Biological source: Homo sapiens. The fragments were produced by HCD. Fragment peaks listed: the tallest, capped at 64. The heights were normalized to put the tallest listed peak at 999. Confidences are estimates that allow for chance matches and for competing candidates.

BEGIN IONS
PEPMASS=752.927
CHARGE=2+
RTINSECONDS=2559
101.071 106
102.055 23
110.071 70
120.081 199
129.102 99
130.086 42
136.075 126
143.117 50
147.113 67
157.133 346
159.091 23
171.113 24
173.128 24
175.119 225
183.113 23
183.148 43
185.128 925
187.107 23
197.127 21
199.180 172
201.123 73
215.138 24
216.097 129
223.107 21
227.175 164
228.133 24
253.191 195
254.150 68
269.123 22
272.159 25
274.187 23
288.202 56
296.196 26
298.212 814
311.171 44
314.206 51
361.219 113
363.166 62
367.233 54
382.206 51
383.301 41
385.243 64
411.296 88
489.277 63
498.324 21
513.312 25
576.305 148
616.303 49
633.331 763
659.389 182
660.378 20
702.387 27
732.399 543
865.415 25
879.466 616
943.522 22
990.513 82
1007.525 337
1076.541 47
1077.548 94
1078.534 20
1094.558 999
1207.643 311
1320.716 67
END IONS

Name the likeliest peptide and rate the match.
ALLLSQFVGSQSVR
Est. probability: 0.99

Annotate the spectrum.
175.119: y1 | 274.187: y2 | 361.219: y3 | 489.277: y4 | 576.305: y5 | 633.331: y6 | 732.399: y7 | 879.466: y8 | 1007.525: y9 | 1094.558: y10 | 1207.643: y11 | 1320.716: y12 | 185.128: b2 | 298.212: b3 | 411.296: b4 | 498.324: b5 | 616.303: y6-NH3 | 1076.541: y10-H2O | 157.133: a2 | 383.301: a4 | 173.128: int LS-CO | 183.113: int LS-H2O | 187.107: int SV | 199.180: int LL-CO | 201.123: int LS | 216.097: int SQ | 227.175: int LL | 296.196: int LLS-H2O | 314.206: int LLS | 363.166: int SQF | 101.071: imm. Q | 120.081: imm. F

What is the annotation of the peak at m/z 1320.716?
The peak at m/z 1320.716 comes from y12, that is, the last 12 residues (LLSQFVGSQSVR), charge 1+.

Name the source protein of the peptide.
Nuclear pore complex protein Nup98-Nup96 (NUP98, P52948), residues 1359 to 1372.

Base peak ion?
That's y10 at m/z 1094.558, in other words the last 10 residues (SQFVGSQSVR), charge 1+.